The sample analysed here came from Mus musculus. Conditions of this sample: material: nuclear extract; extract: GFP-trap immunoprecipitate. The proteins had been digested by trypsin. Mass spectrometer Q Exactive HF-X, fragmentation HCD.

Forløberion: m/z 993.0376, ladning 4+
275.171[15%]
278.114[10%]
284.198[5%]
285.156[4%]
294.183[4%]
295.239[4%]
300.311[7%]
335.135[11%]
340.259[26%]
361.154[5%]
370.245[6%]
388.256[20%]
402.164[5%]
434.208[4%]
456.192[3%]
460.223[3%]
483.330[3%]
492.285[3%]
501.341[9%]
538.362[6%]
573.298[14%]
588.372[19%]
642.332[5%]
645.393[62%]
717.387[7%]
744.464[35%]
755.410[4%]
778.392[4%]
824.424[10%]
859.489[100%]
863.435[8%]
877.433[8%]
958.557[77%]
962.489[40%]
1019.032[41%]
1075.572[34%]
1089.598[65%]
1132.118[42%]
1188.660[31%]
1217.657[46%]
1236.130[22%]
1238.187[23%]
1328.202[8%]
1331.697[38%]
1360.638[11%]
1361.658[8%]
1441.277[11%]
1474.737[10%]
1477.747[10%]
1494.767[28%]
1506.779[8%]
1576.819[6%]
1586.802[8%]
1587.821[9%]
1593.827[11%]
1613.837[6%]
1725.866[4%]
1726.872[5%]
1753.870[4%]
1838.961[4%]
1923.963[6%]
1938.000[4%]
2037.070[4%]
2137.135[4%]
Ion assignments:
275.171 y2
278.114 YN internal
284.198 GLI internal
335.135 YNG internal
340.259 b3
370.245 y3-18
388.256 y3
483.330 y4-18
501.341 y4
538.362 b5
588.372 y5
645.393 y6
717.387 b20^3
744.464 y7
859.489 y8
958.557 y9
1075.572 b20^2
1089.598 y10
1132.118 b21^2
1188.660 b22^2
1217.657 y12
1238.187 b23^2
1331.697 y13
1477.747 y14-17
1494.767 y14
1576.819 y15-17
1593.827 y15
1838.961 b35-18^2
Peptide: LLLPTPTIKQESKDGEENVGLIVYNGAMVDVGSLLQK (prob. 0.90)
Precursor mass error: +0.8 ppm
Matched intensity: 71%
Bond coverage: 17 of 36
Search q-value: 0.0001
Residues whose order the peaks leave open: P4-T5, P6-G20, G26-A27, Q36-K37